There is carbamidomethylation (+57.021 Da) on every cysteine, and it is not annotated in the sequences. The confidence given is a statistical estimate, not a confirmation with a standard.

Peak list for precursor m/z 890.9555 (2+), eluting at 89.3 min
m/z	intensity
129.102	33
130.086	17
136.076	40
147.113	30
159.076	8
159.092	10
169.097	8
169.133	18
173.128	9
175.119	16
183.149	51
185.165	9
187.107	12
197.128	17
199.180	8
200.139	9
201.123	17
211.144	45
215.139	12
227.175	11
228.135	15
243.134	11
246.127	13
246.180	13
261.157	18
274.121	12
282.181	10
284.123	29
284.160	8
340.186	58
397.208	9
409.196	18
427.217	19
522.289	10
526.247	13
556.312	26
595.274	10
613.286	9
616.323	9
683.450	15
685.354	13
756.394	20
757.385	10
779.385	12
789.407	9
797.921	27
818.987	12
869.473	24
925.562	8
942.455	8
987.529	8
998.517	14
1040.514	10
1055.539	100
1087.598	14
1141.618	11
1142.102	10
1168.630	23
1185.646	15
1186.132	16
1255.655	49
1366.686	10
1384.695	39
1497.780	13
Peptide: DAPLESIGELAEFYVK
Assignment confidence: near certain, 99%
Molecular formula: C82H125N17O27
Error: +1.9 ppm
Residues whose order the peaks leave open: D1-A2, F13-Y14
What each peak is:
y1-H2O	129.10
y1-NH3	130.09
imm Y	136.08
y1	147.11
a2	159.08
int AP	169.10
int SI-CO	173.13
int PL-CO	183.15
int SI	201.12
int PL	211.14
int LE-CO	215.14
int LE	243.13
y2	246.18
int APL	282.18
b3	284.12
int PLE	340.19
b4	397.21
int PLES	427.22
b5	526.25
y4	556.31
b6-H2O	595.27
b6	613.29
y5	685.35
y6	756.39
y14-NH3++	789.41
y14++	797.92
y7	869.47
y8	998.52
y9	1055.54
y10	1168.63
y11	1255.66
y12-H2O	1366.69
y12	1384.70
y13	1497.78

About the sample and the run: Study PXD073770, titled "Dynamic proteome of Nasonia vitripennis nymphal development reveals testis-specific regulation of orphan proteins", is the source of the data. The sample analysed here came from Nasonia vitripennis. The sample was digested using trypsin. Instrument of acquisition: Q Exactive HF.